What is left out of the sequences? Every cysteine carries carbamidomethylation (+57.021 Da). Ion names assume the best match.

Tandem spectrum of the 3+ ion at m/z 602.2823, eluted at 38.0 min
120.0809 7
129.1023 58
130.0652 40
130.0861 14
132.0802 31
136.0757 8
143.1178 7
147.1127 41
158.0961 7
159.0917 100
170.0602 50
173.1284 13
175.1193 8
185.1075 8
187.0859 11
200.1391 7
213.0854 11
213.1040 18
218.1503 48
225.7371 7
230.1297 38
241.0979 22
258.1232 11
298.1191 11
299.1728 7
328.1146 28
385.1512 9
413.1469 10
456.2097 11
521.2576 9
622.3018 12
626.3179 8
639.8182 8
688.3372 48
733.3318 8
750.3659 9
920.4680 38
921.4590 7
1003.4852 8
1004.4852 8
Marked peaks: 147.1127 y1 +K; 218.1503 y2 +A; 521.2576 y5 +STD; 622.3018 y6 +T; 750.3659 y7 +Q; 920.4680 y9 +GI; 639.8182 y12^2 +DDK; 688.3372 y13^2 +P; 258.1232 b2 +WA; 129.1023 y1-18; 130.0861 y1-17; 200.1391 y2-18; 733.3318 y7-17; 230.1297 a2; 213.0854 int(DP); 299.1728 int(GIQ); 328.1146 int(DPD); 456.2097 int(PDDK); 626.3179 int(PDDKGI); 159.0917 immonium W
Assignment: WAGDPDDKGIQTSTDAK
ID confidence: 99%
Also possible: none in contention
Modified residues: none
Formula: C76H117N21O30
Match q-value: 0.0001

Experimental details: Biological source: Solanum lycopersicum. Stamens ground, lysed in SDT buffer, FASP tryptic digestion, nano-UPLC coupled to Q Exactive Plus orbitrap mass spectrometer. The protease here was trypsin.